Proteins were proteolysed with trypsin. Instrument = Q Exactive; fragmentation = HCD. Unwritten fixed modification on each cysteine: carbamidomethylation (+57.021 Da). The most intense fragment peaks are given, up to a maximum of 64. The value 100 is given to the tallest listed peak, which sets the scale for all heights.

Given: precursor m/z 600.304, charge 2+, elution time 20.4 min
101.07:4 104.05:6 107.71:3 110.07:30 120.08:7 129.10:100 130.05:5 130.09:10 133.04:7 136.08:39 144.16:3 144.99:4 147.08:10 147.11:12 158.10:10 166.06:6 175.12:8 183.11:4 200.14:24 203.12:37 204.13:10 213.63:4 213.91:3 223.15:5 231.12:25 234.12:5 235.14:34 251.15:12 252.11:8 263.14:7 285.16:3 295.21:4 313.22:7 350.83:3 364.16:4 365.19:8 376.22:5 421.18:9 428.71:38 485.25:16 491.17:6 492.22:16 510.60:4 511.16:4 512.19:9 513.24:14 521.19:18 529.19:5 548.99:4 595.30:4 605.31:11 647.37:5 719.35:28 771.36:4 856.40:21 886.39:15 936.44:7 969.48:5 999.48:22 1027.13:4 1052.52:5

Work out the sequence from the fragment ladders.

The neutral mass is 1198.593 Da for the 2+ precursor at m/z 600.304.

y ladder as read from the C-terminus, with water plus a proton (19.018) as the base:
y1 147.11: +128.09 = K
y2 204.13: +57.02 = G
y3 364.16: +160.03 = C(+57.02)
y4 421.18: +57.02 = G
y5 492.22: +71.04 = A
y6 605.31: +113.09 = L/I
y7 719.35: +114.04 = N
y8 856.40: +137.05 = H
y9 969.48: +113.08 = L/I
From the last y ion to the intact peptide (MH+): 230.12 = tentatively M + V, order unknown

b ladder, starting at 1.007 for a proton, read from the N-terminus:
b2 231.12: +230.11 = tentatively M + V, order unknown
b ion 595.30: +364.18 = a gap, not read here

Sequence with mass gaps: [230.11 Da]LHNLAGCGK. Mass does not tell L from I, so L stands for either.

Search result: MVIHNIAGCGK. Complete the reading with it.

MV accounts for the 230.11 gap (calc. 230.109).
Its calculated mass is 1198.595 Da, and the precursor gives 1198.593.

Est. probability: 99%
Assigned peaks:
104.05	imm M
110.07	imm H
129.10	y1-H2O
130.09	y1-NH3
133.04	imm C(cam)
147.11	y1
203.12	a2
204.13	y2
231.12	b2
364.16	y3
365.19	internal IHN
421.18	y4
428.71	y8++
485.25	y9++
492.22	y5
595.30	b5
605.31	y6
719.35	y7
856.40	y8
969.48	y9